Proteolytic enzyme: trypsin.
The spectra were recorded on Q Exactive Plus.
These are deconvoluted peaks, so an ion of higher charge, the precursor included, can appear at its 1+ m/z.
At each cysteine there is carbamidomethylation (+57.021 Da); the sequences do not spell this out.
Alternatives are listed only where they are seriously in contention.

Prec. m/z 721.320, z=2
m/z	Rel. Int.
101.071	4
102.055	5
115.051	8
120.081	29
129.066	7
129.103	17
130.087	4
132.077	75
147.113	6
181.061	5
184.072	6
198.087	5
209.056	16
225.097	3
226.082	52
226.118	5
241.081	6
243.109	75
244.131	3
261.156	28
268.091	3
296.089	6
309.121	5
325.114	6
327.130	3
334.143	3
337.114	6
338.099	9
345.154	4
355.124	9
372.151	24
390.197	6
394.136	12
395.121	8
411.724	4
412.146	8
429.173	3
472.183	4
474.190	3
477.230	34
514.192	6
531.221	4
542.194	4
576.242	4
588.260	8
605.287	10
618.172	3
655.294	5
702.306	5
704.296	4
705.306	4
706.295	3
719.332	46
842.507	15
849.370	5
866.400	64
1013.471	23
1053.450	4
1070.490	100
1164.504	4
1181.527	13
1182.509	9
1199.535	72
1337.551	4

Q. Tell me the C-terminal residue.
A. Lysine (K).

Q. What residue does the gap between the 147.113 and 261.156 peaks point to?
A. The step is 114.043; asparagine (N) has residue mass 114.043 and matches it.

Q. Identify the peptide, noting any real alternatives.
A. NQEGFFNQSENK
Confidence in the match: 99%

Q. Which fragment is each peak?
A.
- 101.07: immonium Q
- 102.06: immonium E
- 120.08: immonium F
- 129.10: y1-H2O
- 130.09: y1-NH3
- 147.11: y1
- 225.10: b2-H2O
- 226.08: b2-NH3
- 243.11: b2
- 244.13: y2-NH3
- 261.16: y2
- 334.14: internal-EGF
- 355.12: b3-NH3
- 372.15: b3
- 390.20: y3
- 412.15: b4-NH3
- 429.17: b4
- 477.23: y4
- 576.24: b5
- 588.26: y5-NH3
- 605.29: y5
- 655.29: y11-H2O^2
- 702.31: y6-NH3
- 705.31: b6-H2O
- 719.33: y6
- 849.37: y7-NH3
- 866.40: y7
- 1013.47: y8
- 1070.49: y9
- 1181.53: y10-H2O
- 1182.51: y10-NH3
- 1199.54: y10

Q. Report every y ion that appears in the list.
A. y1, y2, y3, y4, y5, y6, y7, y8, y9 and y10.

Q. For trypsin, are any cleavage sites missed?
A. Zero.

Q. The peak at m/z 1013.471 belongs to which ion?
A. The peak at m/z 1013.471 is the ion y8, which here means the last 8 residues (FFNQSENK), charge 1+.

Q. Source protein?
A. ATP-dependent exonuclease (SAMN05444388_10984, A0A1M5S170), residues 107 to 118.